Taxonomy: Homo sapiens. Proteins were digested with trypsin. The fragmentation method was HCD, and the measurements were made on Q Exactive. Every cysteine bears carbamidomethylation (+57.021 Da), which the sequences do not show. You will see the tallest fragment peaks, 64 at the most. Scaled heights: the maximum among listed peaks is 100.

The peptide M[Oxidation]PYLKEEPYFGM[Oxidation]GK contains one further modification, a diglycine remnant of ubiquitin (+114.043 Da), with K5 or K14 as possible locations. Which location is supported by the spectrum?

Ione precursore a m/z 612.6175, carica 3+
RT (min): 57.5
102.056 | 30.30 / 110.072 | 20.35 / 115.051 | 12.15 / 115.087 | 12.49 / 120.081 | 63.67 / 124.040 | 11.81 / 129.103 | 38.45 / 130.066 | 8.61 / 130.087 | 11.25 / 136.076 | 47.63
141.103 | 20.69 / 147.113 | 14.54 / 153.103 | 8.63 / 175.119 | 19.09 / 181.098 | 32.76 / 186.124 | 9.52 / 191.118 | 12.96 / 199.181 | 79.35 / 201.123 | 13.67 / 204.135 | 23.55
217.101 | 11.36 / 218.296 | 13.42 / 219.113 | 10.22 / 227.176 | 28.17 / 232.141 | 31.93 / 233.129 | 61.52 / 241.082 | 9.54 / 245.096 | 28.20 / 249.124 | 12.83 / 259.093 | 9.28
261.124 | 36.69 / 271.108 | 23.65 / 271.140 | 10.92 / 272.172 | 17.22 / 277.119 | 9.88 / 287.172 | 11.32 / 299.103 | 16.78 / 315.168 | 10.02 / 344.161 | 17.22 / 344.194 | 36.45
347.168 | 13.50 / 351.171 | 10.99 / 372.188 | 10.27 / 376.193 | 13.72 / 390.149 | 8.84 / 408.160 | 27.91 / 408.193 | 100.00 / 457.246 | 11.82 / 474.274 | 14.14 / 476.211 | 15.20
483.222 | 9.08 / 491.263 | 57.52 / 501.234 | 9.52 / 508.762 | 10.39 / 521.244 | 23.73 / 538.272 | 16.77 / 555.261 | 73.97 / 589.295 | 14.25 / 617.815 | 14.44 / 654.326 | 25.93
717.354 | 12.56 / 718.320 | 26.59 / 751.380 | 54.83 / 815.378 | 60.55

The observation of y4 at 408.193, y5 at 555.261 and y7 at 815.378 is consistent with K5 and inconsistent with K14. The position is K5, as in M[Oxidation]PYLK[GG]EEPYFGM[Oxidation]GK.

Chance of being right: 99%
Explained peaks: y4 = 408.19, y5 = 555.26, imm. F = 120.08, y7 = 815.38, y5-CH4SO = 491.26, y7-CH4SO = 751.38, imm. Y = 136.08, y1-H2O = 129.10, y4-CH4SO = 344.19, b2-CH4SO = 181.10, imm. E = 102.06, b2 = 245.10, b3 = 408.16, y6 = 718.32, y6-CH4SO = 654.33, b4 = 521.24, y2 = 204.14, b3-CH4SO = 344.16, y1 = 147.11, b4-CH4SO = 457.25, a2 = 217.10, y3-CH4SO = 287.17, y1-NH3 = 130.09, y3 = 351.17, y2-H2O = 186.12, internal K[GG]EE = 501.23, internal K[GG]EE-H2O = 483.22, b3-H2O = 390.15